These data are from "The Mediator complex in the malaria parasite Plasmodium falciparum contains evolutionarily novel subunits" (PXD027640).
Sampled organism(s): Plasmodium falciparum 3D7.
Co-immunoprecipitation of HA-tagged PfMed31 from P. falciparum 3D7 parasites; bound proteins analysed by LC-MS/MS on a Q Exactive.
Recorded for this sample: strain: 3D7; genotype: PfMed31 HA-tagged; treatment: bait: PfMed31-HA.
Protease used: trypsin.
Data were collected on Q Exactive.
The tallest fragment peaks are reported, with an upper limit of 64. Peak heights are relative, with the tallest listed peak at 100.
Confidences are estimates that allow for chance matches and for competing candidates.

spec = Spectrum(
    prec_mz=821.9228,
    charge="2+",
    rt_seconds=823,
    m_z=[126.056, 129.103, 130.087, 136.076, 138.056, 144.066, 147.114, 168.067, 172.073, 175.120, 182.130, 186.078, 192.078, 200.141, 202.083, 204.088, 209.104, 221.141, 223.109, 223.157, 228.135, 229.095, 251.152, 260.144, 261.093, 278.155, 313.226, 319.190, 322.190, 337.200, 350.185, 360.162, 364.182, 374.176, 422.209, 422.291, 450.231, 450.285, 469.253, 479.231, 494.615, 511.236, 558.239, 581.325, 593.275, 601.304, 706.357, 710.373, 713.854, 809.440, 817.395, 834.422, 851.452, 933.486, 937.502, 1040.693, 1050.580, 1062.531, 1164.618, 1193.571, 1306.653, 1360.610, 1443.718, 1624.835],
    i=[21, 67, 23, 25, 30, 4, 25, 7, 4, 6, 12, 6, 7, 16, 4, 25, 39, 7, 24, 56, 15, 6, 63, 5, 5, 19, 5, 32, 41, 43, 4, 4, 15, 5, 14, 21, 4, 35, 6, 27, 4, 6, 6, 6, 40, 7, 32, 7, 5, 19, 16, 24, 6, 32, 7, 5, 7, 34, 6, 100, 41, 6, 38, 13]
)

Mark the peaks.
[(129.103, "y1-H2O"), (130.087, "y1-NH3"), (147.114, "y1"), (172.073, "internal NG"), (182.130, "b2-H2O"), (200.141, "b2"), (202.083, "internal GGS"), (209.104, "internal AH"), (223.157, "internal HI-CO"), (228.135, "internal VQ"), (229.095, "internal NGG"), (251.152, "internal HI"), (260.144, "y2-H2O"), (261.093, "internal ME"), (278.155, "y2"), (319.190, "b3-H2O"), (322.190, "internal AHI"), (337.200, "b3"), (360.162, "internal MEV"), (374.176, "internal IME"), (422.209, "y4"), (422.291, "a4"), (450.285, "b4"), (469.253, "b8^2"), (479.231, "y5"), (511.236, "internal HIME"), (581.325, "b5"), (593.275, "y6"), (706.357, "y7"), (710.373, "b6"), (713.854, "y13-NH3^2"), (809.440, "b7"), (817.395, "y8-NH3"), (834.422, "y8"), (933.486, "y9"), (937.502, "b8"), (1050.580, "b9"), (1062.531, "y10"), (1164.618, "b10"), (1193.571, "y11"), (1306.653, "y12"), (1443.718, "y13")]

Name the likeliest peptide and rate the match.
KAHIMEVQINGGSMK 0.99